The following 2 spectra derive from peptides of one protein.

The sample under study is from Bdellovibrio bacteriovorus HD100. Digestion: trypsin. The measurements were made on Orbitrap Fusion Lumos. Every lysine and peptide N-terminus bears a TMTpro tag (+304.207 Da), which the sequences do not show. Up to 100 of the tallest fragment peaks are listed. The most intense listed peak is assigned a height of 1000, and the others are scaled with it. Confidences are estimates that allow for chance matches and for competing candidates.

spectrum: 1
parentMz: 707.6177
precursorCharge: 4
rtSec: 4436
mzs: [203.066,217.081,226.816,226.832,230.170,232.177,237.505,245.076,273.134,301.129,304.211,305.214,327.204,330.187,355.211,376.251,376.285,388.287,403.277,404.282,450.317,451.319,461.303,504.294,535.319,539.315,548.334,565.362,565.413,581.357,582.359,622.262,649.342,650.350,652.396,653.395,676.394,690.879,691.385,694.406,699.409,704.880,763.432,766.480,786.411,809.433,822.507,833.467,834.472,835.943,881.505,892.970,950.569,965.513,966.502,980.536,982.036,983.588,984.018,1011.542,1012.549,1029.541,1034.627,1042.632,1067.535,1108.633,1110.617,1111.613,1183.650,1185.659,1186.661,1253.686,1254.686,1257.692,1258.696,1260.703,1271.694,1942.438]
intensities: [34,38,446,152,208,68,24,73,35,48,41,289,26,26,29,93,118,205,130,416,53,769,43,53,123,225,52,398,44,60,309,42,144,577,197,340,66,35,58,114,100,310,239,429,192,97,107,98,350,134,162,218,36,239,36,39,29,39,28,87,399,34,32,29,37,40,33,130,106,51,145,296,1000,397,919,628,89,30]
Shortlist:
1. AYLGLQGTYHYVNFSDENK [95%]
Peak annotations: 451.319 y1, 565.362 y2, 704.880 b10(2+), 1253.686 b9-18, 305.214 intact tag, 539.315 b2, 892.970 b13(2+), 652.396 b3, 786.411 b11(2+), 835.943 b12(2+), 694.406 y3, 822.507 b5, 809.433 y4, 376.251 b1, 1271.694 b9, 676.394 y3-18, 548.334 y2-17, 1108.633 b8, 1067.535 b16(2+), 966.502 b14(2+), 950.569 b6
Another precursor seems to contribute: VMDLAMK, 2+, precursor 708.41. Ions: 535.319 b2, 582.359 y2, 650.350 b3, 653.395 y3, 763.432 b4, 766.480 y4, 834.472 b5, 881.505 y5, 965.513 b6, 1012.549 y6

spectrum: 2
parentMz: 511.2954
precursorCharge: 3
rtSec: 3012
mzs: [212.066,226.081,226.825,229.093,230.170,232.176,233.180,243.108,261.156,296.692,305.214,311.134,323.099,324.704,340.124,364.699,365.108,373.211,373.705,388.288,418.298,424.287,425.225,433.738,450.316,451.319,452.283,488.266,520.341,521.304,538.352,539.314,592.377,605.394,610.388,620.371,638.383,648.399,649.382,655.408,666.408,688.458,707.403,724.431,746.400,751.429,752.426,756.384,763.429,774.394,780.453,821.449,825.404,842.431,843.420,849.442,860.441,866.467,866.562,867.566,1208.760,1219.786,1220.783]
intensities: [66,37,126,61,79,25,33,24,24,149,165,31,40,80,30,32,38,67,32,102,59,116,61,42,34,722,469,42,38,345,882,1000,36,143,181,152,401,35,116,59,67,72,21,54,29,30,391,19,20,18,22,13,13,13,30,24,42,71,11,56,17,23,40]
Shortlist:
1. FSVNNQSK [99%]
Peak annotations: 539.314 b2, 538.352 y2, 451.319 y1, 452.283 b1, 638.383 b3, 752.426 b4, 521.304 b2-18, 610.388 a3, 305.214 intact tag, 620.371 b3-18, 424.287 a1, 649.382 y3-17, 324.704 y3-18(2+), 866.467 b5, 666.408 y3, 229.093 internal NN, 724.431 a4, 520.341 y2-18, 648.399 y3-18, 243.108 internal NQ, 849.442 b5-17, 780.453 y4, 763.429 y4-17

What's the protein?
Outer membrane protein beta-barrel domain-containing protein (Bd1946, Q6MLR1).

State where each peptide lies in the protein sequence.
FSVNNQSK (126-133), AYLGLQGTYHYVNFSDENK (210-228).

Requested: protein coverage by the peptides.
27 of 256 residues (11%).